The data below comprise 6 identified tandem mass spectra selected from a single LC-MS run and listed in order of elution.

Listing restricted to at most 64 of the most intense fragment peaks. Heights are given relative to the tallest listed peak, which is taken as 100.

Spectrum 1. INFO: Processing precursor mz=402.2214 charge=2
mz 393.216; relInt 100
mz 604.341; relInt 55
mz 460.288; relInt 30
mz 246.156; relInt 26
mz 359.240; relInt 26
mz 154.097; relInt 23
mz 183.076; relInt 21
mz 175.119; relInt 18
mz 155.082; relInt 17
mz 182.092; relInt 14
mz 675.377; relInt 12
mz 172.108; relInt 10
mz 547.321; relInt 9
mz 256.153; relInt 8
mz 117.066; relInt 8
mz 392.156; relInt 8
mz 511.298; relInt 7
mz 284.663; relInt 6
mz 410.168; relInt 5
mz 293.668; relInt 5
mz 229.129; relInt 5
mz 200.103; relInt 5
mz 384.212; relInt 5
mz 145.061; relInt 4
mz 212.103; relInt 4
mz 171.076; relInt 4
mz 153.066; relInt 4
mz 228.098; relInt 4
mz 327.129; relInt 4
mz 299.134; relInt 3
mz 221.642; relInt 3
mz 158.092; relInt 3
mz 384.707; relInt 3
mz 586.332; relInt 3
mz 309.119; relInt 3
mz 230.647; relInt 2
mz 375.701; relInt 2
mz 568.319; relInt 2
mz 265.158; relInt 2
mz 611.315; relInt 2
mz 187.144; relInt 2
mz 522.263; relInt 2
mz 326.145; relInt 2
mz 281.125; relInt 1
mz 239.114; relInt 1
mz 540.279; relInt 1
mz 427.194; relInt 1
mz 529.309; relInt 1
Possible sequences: {"QAGSTLAR": "99%"}
Error: -1.8 ppm | Backbone bonds with an ion: 7 of 7 | Observed mass: 802.428 Da
Peak annotations:
mz 393.216; relInt 100; ann p-H2O 2+
mz 604.341; relInt 55; ann y6
mz 460.288; relInt 30; ann y4
mz 246.156; relInt 26; ann y2
mz 359.240; relInt 26; ann y3
mz 154.097; relInt 23; ann ?
mz 183.076; relInt 21; ann b2-NH3
mz 175.119; relInt 18; ann y1
mz 155.082; relInt 17; ann ?
mz 182.092; relInt 14; ann b2-H2O
mz 675.377; relInt 12; ann y7
mz 172.108; relInt 10; ann a2
mz 547.321; relInt 9; ann y5
mz 256.153; relInt 8; ann ?
mz 117.066; relInt 8; ann internal GS-CO
mz 392.156; relInt 8; ann ?
mz 511.298; relInt 7; ann ?
mz 284.663; relInt 6; ann ?
mz 410.168; relInt 5; ann ?
mz 293.668; relInt 5; ann y6-H2O 2+
mz 229.129; relInt 5; ann a3
mz 200.103; relInt 5; ann b2
mz 384.212; relInt 5; ann ?
mz 145.061; relInt 4; ann internal GS
mz 212.103; relInt 4; ann ?
mz 171.076; relInt 4; ann ?
mz 153.066; relInt 4; ann ?
mz 228.098; relInt 4; ann ?
mz 327.129; relInt 4; ann b4-NH3
mz 299.134; relInt 3; ann ?
mz 221.642; relInt 3; ann y4-H2O 2+
mz 158.092; relInt 3; ann y1-NH3
mz 384.707; relInt 3; ann ?
mz 586.332; relInt 3; ann y6-H2O
mz 309.119; relInt 3; ann ?
mz 230.647; relInt 2; ann y4 2+
mz 375.701; relInt 2; ann ?
mz 568.319; relInt 2; ann ?
mz 265.158; relInt 2; ann y5-H2O 2+
mz 611.315; relInt 2; ann b7-H2O
mz 187.144; relInt 2; ann ?
mz 522.263; relInt 2; ann ?
mz 326.145; relInt 2; ann b4-H2O
mz 281.125; relInt 1; ann ?
mz 239.114; relInt 1; ann b3-H2O
mz 540.279; relInt 1; ann b6-H2O
mz 427.194; relInt 1; ann b5-H2O
mz 529.309; relInt 1; ann y5-H2O

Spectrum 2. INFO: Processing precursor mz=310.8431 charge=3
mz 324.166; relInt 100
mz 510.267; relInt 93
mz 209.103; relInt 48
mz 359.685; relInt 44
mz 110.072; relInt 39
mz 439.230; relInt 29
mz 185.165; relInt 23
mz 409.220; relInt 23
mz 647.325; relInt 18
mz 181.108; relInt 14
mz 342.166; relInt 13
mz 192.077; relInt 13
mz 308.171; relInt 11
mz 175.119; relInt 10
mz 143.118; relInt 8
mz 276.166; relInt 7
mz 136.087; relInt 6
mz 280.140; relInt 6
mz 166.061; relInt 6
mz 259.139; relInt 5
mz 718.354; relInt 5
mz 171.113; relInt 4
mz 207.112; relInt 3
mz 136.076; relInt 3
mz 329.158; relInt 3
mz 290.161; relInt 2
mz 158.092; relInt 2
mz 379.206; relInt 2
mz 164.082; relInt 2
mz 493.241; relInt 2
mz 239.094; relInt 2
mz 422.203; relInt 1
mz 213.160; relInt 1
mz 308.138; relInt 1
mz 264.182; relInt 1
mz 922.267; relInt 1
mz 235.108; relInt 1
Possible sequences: {"LVAHAYTR": "99%"}
Error: -0.9 ppm | Backbone bonds with an ion: 7 of 7 | Observed mass: 929.507 Da
Peak annotations:
mz 324.166; relInt 100; ann y5 2+
mz 510.267; relInt 93; ann y4
mz 209.103; relInt 48; ann internal AH
mz 359.685; relInt 44; ann y6 2+
mz 110.072; relInt 39; ann imm. H
mz 439.230; relInt 29; ann y3
mz 185.165; relInt 23; ann a2
mz 409.220; relInt 23; ann y7 2+
mz 647.325; relInt 18; ann y5
mz 181.108; relInt 14; ann internal AH-CO
mz 342.166; relInt 13; ann ?
mz 192.077; relInt 13; ann ?
mz 308.171; relInt 11; ann internal VAH
mz 175.119; relInt 10; ann y1
mz 143.118; relInt 8; ann internal VA-CO
mz 276.166; relInt 7; ann y2
mz 136.087; relInt 6; ann ?
mz 280.140; relInt 6; ann internal AHA
mz 166.061; relInt 6; ann ?
mz 259.139; relInt 5; ann y2-NH3
mz 718.354; relInt 5; ann ?
mz 171.113; relInt 4; ann internal VA
mz 207.112; relInt 3; ann internal AY-CO
mz 136.076; relInt 3; ann imm. Y
mz 329.158; relInt 3; ann ?
mz 290.161; relInt 2; ann ?
mz 158.092; relInt 2; ann y1-NH3
mz 379.206; relInt 2; ann internal VAHA
mz 164.082; relInt 2; ann ?
mz 493.241; relInt 2; ann y4-NH3
mz 239.094; relInt 2; ann ?
mz 422.203; relInt 1; ann y3-NH3
mz 213.160; relInt 1; ann b2
mz 308.138; relInt 1; ann ?
mz 264.182; relInt 1; ann ?
mz 922.267; relInt 1; ann ?
mz 235.108; relInt 1; ann internal AY

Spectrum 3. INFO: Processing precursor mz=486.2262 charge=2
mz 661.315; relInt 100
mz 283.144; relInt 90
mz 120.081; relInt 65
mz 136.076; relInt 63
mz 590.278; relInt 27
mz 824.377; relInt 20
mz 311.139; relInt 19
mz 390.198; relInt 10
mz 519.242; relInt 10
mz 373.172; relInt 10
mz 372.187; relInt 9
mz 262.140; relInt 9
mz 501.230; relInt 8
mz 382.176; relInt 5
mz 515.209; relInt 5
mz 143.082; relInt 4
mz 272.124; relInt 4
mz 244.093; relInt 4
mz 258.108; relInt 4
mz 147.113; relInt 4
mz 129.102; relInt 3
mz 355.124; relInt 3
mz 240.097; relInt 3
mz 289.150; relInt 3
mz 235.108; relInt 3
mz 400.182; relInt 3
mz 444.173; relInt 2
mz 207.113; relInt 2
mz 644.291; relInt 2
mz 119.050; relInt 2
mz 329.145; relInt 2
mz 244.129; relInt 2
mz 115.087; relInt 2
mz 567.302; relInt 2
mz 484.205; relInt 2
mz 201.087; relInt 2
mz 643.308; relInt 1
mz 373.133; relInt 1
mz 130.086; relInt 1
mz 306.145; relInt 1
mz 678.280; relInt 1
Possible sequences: {"FYAAEQDK": "99%"}
Error: -1.8 ppm | Backbone bonds with an ion: 7 of 7 | Observed mass: 970.438 Da
Peak annotations:
mz 661.315; relInt 100; ann y6
mz 283.144; relInt 90; ann a2
mz 120.081; relInt 65; ann imm. F
mz 136.076; relInt 63; ann imm. Y
mz 590.278; relInt 27; ann y5
mz 824.377; relInt 20; ann y7
mz 311.139; relInt 19; ann b2
mz 390.198; relInt 10; ann y3
mz 519.242; relInt 10; ann y4
mz 373.172; relInt 10; ann y3-NH3
mz 372.187; relInt 9; ann y3-H2O
mz 262.140; relInt 9; ann y2
mz 501.230; relInt 8; ann y4-H2O
mz 382.176; relInt 5; ann b3
mz 515.209; relInt 5; ann ?
mz 143.082; relInt 4; ann internal AA
mz 272.124; relInt 4; ann internal AAE
mz 244.093; relInt 4; ann internal QD
mz 258.108; relInt 4; ann internal EQ
mz 147.113; relInt 4; ann y1
mz 129.102; relInt 3; ann y1-H2O
mz 355.124; relInt 3; ann internal EQD-H2O
mz 240.097; relInt 3; ann internal EQ-H2O
mz 289.150; relInt 3; ann ?
mz 235.108; relInt 3; ann internal YA
mz 400.182; relInt 3; ann internal AAEQ
mz 444.173; relInt 2; ann internal AEQD
mz 207.113; relInt 2; ann internal YA-CO
mz 644.291; relInt 2; ann y6-NH3
mz 119.050; relInt 2; ann ?
mz 329.145; relInt 2; ann internal AEQ
mz 244.129; relInt 2; ann y2-H2O
mz 115.087; relInt 2; ann internal AA-CO
mz 567.302; relInt 2; ann ?
mz 484.205; relInt 2; ann ?
mz 201.087; relInt 2; ann internal AE
mz 643.308; relInt 1; ann y6-H2O
mz 373.133; relInt 1; ann internal EQD
mz 130.086; relInt 1; ann y1-NH3
mz 306.145; relInt 1; ann internal YAA
mz 678.280; relInt 1; ann ?

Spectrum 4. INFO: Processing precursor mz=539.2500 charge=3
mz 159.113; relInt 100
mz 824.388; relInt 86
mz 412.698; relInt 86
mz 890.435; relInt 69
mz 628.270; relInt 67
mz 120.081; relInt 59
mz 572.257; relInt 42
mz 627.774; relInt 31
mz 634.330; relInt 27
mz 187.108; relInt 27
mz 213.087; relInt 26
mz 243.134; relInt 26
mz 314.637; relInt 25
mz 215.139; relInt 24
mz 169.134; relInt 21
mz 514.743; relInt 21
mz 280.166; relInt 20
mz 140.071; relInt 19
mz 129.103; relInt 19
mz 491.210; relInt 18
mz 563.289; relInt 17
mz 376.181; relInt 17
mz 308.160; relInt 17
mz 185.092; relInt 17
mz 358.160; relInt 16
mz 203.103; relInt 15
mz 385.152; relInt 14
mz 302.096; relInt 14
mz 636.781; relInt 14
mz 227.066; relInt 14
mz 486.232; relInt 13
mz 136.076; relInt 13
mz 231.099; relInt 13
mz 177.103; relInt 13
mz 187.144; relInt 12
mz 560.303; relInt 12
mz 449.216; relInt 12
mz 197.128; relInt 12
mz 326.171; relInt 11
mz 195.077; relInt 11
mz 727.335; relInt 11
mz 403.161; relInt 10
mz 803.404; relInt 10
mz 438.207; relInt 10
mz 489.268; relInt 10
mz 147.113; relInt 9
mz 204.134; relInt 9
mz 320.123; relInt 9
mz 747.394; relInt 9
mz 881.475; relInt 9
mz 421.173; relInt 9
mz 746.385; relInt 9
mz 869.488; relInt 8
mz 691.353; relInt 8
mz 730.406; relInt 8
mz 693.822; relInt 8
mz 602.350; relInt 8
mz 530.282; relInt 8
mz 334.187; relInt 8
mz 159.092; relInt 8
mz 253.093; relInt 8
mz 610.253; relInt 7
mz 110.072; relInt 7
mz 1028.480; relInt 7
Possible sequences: {"ETLEDGFPVHDGKGD": "90%"}
Error: +7.4 ppm | Backbone bonds with an ion: 10 of 14 | Observed mass: 1614.728 Da
Peak annotations:
mz 159.113; relInt 100; ann ?
mz 824.388; relInt 86; ann y8
mz 412.698; relInt 86; ann y8 2+
mz 890.435; relInt 69; ann ?
mz 628.270; relInt 67; ann y6
mz 120.081; relInt 59; ann imm. F
mz 572.257; relInt 42; ann y11 2+
mz 627.774; relInt 31; ann y12-H2O 2+
mz 634.330; relInt 27; ann internal PVHDGK
mz 187.108; relInt 27; ann ?
mz 213.087; relInt 26; ann b2-H2O
mz 243.134; relInt 26; ann internal LE
mz 314.637; relInt 25; ann y6 2+
mz 215.139; relInt 24; ann internal TL
mz 169.134; relInt 21; ann internal PV-CO
mz 514.743; relInt 21; ann y10 2+
mz 280.166; relInt 20; ann ?
mz 140.071; relInt 19; ann ?
mz 129.103; relInt 19; ann ?
mz 491.210; relInt 18; ann y5
mz 563.289; relInt 17; ann ?
mz 376.181; relInt 17; ann y4
mz 308.160; relInt 17; ann ?
mz 185.092; relInt 17; ann ?
mz 358.160; relInt 16; ann internal LED
mz 203.103; relInt 15; ann a2
mz 385.152; relInt 14; ann ?
mz 302.096; relInt 14; ann internal EDG
mz 636.781; relInt 14; ann y12 2+
mz 227.066; relInt 14; ann ?
mz 486.232; relInt 13; ann y9 2+
mz 136.076; relInt 13; ann ?
mz 231.099; relInt 13; ann b2
mz 177.103; relInt 13; ann ?
mz 187.144; relInt 12; ann internal TL-CO
mz 560.303; relInt 12; ann ?
mz 449.216; relInt 12; ann internal PVHD
mz 197.128; relInt 12; ann internal PV
mz 326.171; relInt 11; ann b3-H2O
mz 195.077; relInt 11; ann ?
mz 727.335; relInt 11; ann y7
mz 403.161; relInt 10; ann ?
mz 803.404; relInt 10; ann ?
mz 438.207; relInt 10; ann internal HDGK
mz 489.268; relInt 10; ann ?
mz 147.113; relInt 9; ann ?
mz 204.134; relInt 9; ann ?
mz 320.123; relInt 9; ann internal DGF
mz 747.394; relInt 9; ann ?
mz 881.475; relInt 9; ann ?
mz 421.173; relInt 9; ann ?
mz 746.385; relInt 9; ann ?
mz 869.488; relInt 8; ann ?
mz 691.353; relInt 8; ann ?
mz 730.406; relInt 8; ann ?
mz 693.822; relInt 8; ann ?
mz 602.350; relInt 8; ann ?
mz 530.282; relInt 8; ann ?
mz 334.187; relInt 8; ann internal PVH
mz 159.092; relInt 8; ann ?
mz 253.093; relInt 8; ann internal HD
mz 610.253; relInt 7; ann y6-H2O
mz 110.072; relInt 7; ann imm. H
mz 1028.480; relInt 7; ann y10

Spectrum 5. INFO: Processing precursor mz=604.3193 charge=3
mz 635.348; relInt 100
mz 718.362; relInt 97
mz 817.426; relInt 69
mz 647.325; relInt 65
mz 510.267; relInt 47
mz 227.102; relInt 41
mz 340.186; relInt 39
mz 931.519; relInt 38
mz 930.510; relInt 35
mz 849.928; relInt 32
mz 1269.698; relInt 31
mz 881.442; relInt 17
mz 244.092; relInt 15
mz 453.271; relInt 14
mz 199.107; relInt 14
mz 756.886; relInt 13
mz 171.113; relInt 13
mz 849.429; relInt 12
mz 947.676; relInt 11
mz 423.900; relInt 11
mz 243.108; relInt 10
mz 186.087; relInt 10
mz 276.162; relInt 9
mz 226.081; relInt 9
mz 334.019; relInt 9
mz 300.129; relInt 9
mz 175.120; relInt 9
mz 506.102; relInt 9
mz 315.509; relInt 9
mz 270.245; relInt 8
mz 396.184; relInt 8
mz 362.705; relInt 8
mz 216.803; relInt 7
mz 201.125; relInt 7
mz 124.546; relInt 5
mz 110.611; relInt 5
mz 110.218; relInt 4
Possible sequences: {"IGQNEPELLVAHAYTR": "99%"}
Error: -0.7 ppm | Backbone bonds with an ion: 11 of 15 | Observed mass: 1809.936 Da
Peak annotations:
mz 635.348; relInt 100; ann y11 2+
mz 718.362; relInt 97; ann y6
mz 817.426; relInt 69; ann y7
mz 647.325; relInt 65; ann y5
mz 510.267; relInt 47; ann y4
mz 227.102; relInt 41; ann internal EP
mz 340.186; relInt 39; ann internal PEL
mz 931.519; relInt 38; ann y8 isotope
mz 930.510; relInt 35; ann y8
mz 849.928; relInt 32; ann ?
mz 1269.698; relInt 31; ann y11
mz 881.442; relInt 17; ann b8
mz 244.092; relInt 15; ann internal NE
mz 453.271; relInt 14; ann internal PELL
mz 199.107; relInt 14; ann internal EP-CO
mz 756.886; relInt 13; ann y13 2+
mz 171.113; relInt 13; ann b2
mz 849.429; relInt 12; ann y15 2+
mz 947.676; relInt 11; ann ?
mz 423.900; relInt 11; ann ?
mz 243.108; relInt 10; ann internal QN
mz 186.087; relInt 10; ann internal GQ
mz 276.162; relInt 9; ann y2
mz 226.081; relInt 9; ann internal NE-H2O
mz 334.019; relInt 9; ann ?
mz 300.129; relInt 9; ann internal GQN
mz 175.120; relInt 9; ann y1
mz 506.102; relInt 9; ann ?
mz 315.509; relInt 9; ann ?
mz 270.245; relInt 8; ann ?
mz 396.184; relInt 8; ann b4-NH3
mz 362.705; relInt 8; ann ?
mz 216.803; relInt 7; ann ?
mz 201.125; relInt 7; ann ?
mz 124.546; relInt 5; ann ?
mz 110.611; relInt 5; ann ?
mz 110.218; relInt 4; ann ?

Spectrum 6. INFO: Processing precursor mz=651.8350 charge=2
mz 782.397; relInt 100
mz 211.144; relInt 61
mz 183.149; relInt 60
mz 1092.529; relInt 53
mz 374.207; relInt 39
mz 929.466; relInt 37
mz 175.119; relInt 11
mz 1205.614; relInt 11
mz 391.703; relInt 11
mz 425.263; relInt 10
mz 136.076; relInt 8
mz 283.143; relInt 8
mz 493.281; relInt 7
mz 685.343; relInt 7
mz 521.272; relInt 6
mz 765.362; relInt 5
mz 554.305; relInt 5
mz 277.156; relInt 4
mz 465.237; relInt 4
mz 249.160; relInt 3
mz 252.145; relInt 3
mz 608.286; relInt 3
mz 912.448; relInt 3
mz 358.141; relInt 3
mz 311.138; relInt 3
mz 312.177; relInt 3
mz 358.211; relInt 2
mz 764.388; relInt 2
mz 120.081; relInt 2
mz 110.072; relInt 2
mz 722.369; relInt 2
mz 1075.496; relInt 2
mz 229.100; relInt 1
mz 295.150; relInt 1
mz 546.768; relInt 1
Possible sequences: {"PLYFPMELHR": "99%"}
Error: -2.8 ppm | Backbone bonds with an ion: 9 of 9 | Observed mass: 1301.655 Da
Peak annotations:
mz 782.397; relInt 100; ann y6
mz 211.144; relInt 61; ann b2
mz 183.149; relInt 60; ann a2
mz 1092.529; relInt 53; ann y8
mz 374.207; relInt 39; ann b3
mz 929.466; relInt 37; ann y7
mz 175.119; relInt 11; ann y1
mz 1205.614; relInt 11; ann y9
mz 391.703; relInt 11; ann y6 2+
mz 425.263; relInt 10; ann y3
mz 136.076; relInt 8; ann imm. Y
mz 283.143; relInt 8; ann internal YF-CO
mz 493.281; relInt 7; ann a4
mz 685.343; relInt 7; ann y5
mz 521.272; relInt 6; ann b4
mz 765.362; relInt 5; ann ?
mz 554.305; relInt 5; ann y4
mz 277.156; relInt 4; ann internal LY
mz 465.237; relInt 4; ann y7 2+
mz 249.160; relInt 3; ann internal LY-CO
mz 252.145; relInt 3; ann ?
mz 608.286; relInt 3; ann internal PMELH
mz 912.448; relInt 3; ann y7-NH3
mz 358.141; relInt 3; ann internal PME
mz 311.138; relInt 3; ann internal YF
mz 312.177; relInt 3; ann y2
mz 358.211; relInt 2; ann ?
mz 764.388; relInt 2; ann y6-H2O
mz 120.081; relInt 2; ann imm. F
mz 110.072; relInt 2; ann imm. H
mz 722.369; relInt 2; ann ?
mz 1075.496; relInt 2; ann y8-NH3
mz 229.100; relInt 1; ann internal PM
mz 295.150; relInt 1; ann y2-NH3
mz 546.768; relInt 1; ann y8 2+

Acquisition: Taxon: Homo sapiens. Fragmented using HCD.